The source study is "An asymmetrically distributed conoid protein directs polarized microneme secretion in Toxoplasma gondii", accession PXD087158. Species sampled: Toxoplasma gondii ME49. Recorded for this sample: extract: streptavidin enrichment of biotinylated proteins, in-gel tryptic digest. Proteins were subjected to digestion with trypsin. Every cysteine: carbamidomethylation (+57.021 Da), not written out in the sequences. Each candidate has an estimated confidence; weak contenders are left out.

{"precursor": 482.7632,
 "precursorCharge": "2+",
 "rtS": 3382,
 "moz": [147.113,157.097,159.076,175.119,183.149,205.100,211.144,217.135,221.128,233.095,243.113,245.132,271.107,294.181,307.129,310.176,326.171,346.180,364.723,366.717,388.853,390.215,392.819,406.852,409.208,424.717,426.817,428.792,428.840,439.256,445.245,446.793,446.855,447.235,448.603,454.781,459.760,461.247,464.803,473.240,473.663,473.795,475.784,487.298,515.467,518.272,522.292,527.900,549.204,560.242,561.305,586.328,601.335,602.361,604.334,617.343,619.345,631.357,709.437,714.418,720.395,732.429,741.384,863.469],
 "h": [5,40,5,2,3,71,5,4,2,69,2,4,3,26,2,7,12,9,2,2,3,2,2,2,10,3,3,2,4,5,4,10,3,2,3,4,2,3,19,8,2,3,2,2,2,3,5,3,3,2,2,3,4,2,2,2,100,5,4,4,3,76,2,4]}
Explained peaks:
147.113,y1 +K
294.181,y2 +F
409.208,y3 +D
522.292,y4 +L
619.345,y5 +P
310.176,y5 2+
732.429,y6 +L
366.717,y6 2+
863.469,y7 +M
233.095,b2 +TM
346.180,b3 +L
601.335,y5-H2O
714.418,y6-H2O
205.100,a2
183.149,internal LP-CO
211.144,internal LP
217.135,internal ML-CO
245.132,internal ML
326.171,internal PLD
439.256,internal LPLD
473.240,internal PLDF
Match: TMLPLDFK
P(correct): 0.99
Next best: none
PTMs: none; Elemental formula: C45H73N9O12S; Calculated monoisotopic mass: 963.5099 Da; Precursor mass error: +2.0 ppm; Explained intensity: 71%; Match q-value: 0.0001; Protein: 40S ribosomal protein S7 (RPS7, A0A125YZ19); Protein's organism: Toxoplasma gondii; Precursor neutral mass: 963.512 Da; Residues the ladder does not order: none